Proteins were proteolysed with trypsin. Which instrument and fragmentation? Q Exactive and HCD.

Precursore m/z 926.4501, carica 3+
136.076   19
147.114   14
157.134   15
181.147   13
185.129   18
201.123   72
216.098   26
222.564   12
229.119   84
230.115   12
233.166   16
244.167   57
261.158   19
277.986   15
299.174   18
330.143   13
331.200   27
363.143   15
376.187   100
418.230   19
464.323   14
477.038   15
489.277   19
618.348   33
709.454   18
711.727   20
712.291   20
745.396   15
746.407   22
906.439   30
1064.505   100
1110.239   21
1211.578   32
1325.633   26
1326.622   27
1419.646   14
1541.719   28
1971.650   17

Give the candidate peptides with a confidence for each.
DLFLQGAYDTISQNFGTC[Carbamidomethyl]QSLSSPK - 99%

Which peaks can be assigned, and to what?
y1 +K	147.114
y2 +P	244.167
y3 +S	331.200
y4 +S	418.230
y6 +SL	618.348
y7 +Q	746.407
y8 +C[Carbamidomethyl]	906.439
y10 +GT	1064.505
y11 +F	1211.578
y12 +N	1325.633
b2 +DL	229.119
b3 +F	376.187
b4 +L	489.277
b7 +QGA	745.396
a2	201.123
int(SQ)	216.098
int(LQG)	299.174
int(SQN)	330.143
imm(Y)	136.076

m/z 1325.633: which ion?
The peak at m/z 1325.633 is y12: the last 12 residues (NFGTCQSLSSPK), charge 1+.

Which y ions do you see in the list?
y1, y2, y3, y4, y6, y7, y8, y10, y11 and y12.

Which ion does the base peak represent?
m/z 376.187 is assigned as b3, that is, the first 3 residues (DLF), charge 1+.

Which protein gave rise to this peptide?
Dipeptidyl peptidase 2 (Dpp7, Q9ET22), residues 239 to 263.